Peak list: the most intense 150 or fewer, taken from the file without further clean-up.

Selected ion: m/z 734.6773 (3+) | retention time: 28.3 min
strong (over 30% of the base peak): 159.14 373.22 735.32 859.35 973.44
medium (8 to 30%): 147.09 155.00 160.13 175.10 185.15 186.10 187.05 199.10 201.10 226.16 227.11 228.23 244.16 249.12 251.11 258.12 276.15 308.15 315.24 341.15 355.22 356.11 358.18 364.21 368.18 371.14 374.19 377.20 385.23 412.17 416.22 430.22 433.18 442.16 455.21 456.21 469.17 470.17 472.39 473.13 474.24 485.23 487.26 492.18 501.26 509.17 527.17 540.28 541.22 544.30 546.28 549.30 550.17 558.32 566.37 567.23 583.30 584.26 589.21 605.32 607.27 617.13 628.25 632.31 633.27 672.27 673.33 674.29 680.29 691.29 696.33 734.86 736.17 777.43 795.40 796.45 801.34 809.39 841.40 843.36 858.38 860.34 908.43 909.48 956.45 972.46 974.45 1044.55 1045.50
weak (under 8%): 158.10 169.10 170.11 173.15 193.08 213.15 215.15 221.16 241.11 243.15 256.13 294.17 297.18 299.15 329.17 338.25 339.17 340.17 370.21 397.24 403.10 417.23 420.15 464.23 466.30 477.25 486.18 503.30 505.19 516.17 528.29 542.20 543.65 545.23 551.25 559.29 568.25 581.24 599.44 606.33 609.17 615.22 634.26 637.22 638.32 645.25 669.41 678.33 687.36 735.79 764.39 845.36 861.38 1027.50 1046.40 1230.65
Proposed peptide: YGM[+15.9949]KAEYIWADGNEGKPEK
Match probability: 99%
Lower-ranked matches: none close
Molecular formula: C98H144N24O32S | Calculated monoisotopic mass: 2201.0099 Da | Precursor mass error: +0.1 ppm | Explained intensity: 31% | Taxon: Chlamydomonas reinhardtii | Residues whose order the peaks leave open: Y1-G2, K4-A5
Peaks accounted for: y1 = 147.09, W immonium = 159.14, a2 = 193.08, b2 = 221.16, y2-H2O = 258.12, y2 = 276.15, y3-H2O = 355.22, b3 = 368.18, y3 = 373.22, y3 isotope = 374.19, y4 = 501.26, y5 = 558.32, y5 isotope = 559.29, b5 = 567.23, y6-H2O = 669.41, b6-H2O = 678.33, y6 = 687.36, b6 = 696.33, y7 = 801.34, y8-NH3 or b7-H2O = 841.40, y8 = 858.38, b7 = 859.35, b7 isotope = 860.34, b8 = 972.46, y9 = 973.44, y9 isotope = 974.45, y10-NH3 = 1027.50, y10 = 1044.55, y11 = 1230.65

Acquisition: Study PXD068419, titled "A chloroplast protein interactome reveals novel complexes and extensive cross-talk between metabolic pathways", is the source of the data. The sample analysed here came from Chlamydomonas reinhardtii. Sample conditions: material: cells; genotype: expressing Venus-3xFLAG-tagged chloroplast protein; treatment: anti-FLAG affinity purification; medium: TP medium, air bubbling, 150 umol photons m-2 s-1 light; extract: FLAG pull-down eluate, in-gel tryptic digest. Digestion: trypsin. Tandem mass spectra were obtained on Orbitrap Fusion Lumos. Fragments were measured at unit resolution, so match them within 0.5 m/z.